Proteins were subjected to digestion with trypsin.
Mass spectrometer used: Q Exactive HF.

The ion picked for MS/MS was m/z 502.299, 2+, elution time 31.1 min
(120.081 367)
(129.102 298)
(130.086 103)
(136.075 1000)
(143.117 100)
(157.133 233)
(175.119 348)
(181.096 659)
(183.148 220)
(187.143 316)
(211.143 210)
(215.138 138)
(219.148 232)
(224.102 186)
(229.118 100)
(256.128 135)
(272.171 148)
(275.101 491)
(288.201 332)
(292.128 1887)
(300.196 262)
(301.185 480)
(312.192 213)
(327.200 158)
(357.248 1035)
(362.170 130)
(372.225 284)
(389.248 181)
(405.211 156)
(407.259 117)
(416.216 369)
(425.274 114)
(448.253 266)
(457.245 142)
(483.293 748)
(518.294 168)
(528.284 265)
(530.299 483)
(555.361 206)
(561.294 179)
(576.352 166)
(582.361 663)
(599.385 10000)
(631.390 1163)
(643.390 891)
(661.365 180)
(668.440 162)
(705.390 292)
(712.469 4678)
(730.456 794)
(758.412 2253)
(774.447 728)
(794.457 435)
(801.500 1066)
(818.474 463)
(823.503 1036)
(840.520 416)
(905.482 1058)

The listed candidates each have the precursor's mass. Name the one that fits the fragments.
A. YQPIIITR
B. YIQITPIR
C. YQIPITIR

C = YQIPITIR.

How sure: 99%
Matched peaks:
immonium Y	136.075
y1	175.119
IP-CO internal	183.148
IT-CO internal	187.143
IP internal	211.143
IT internal	215.138
b2-NH3	275.101
y2	288.201
b2	292.128
y5^2	300.196
PIT internal	312.192
y3-NH3	372.225
y3	389.248
b3	405.211
IPIT internal	425.274
y5-NH3	582.361
y5	599.385
y6	712.469
y7-NH3	823.503
y7	840.520